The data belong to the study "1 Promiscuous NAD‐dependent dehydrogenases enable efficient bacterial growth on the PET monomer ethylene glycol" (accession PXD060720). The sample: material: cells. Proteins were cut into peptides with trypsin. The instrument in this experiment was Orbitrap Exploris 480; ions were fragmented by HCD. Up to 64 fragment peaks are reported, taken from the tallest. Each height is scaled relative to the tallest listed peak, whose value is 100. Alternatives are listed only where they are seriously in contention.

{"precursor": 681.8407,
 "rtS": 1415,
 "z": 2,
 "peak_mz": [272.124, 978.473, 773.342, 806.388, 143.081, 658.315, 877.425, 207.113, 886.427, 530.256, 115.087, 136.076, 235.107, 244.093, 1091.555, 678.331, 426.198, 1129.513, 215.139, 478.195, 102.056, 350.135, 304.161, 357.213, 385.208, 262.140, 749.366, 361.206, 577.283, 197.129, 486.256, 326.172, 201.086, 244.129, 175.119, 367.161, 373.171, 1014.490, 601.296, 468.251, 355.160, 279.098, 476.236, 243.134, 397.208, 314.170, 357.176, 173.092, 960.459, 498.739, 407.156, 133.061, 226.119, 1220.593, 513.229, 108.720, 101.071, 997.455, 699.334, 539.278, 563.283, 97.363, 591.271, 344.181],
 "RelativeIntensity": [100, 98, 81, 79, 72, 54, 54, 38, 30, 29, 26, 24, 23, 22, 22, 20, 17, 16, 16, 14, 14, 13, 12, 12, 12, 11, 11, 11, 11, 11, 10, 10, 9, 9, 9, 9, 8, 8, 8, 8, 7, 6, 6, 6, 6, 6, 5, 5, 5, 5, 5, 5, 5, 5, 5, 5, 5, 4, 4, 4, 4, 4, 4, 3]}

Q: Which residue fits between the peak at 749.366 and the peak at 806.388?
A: Peak-to-peak difference 57.022; matches glycine (G), residue mass 57.021.

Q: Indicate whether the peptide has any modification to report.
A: Negative.

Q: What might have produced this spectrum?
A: AAEITAGATTDVDK
ID confidence: 99%
Alternative assignments: none found

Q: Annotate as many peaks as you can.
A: 262.140 = y2; 361.206 = y3; 476.236 = y4; 577.283 = y5; 678.331 = y6; 749.366 = y7; 806.388 = y8; 877.425 = y9; 978.473 = y10; 1091.555 = y11; 1220.593 = y12; 143.081 = b2; 272.124 = b3; 385.208 = b4; 486.256 = b5; 344.181 = y3-NH3; 960.459 = y10-H2O; 539.278 = b6-H2O; 115.087 = a2; 244.129 = a3; 357.213 = a4; 173.092 = int. TA; 197.129 = int. IT-H2O; 201.086 = int. AE; 215.139 = int. IT; 243.134 = int. EI; 314.170 = int. AEI; 102.056 = imm(E)
Likely also present: AYDQIDGAPEER, charge 2, m/z 682.31; its peaks: 175.119 = y1; 235.107 = b2; 304.161 = y2; 350.135 = b3; 478.195 = b4; 530.256 = y4; 601.296 = y5; 658.315 = y6; 773.342 = y7; 886.427 = y8; 1014.490 = y9; 1129.513 = y10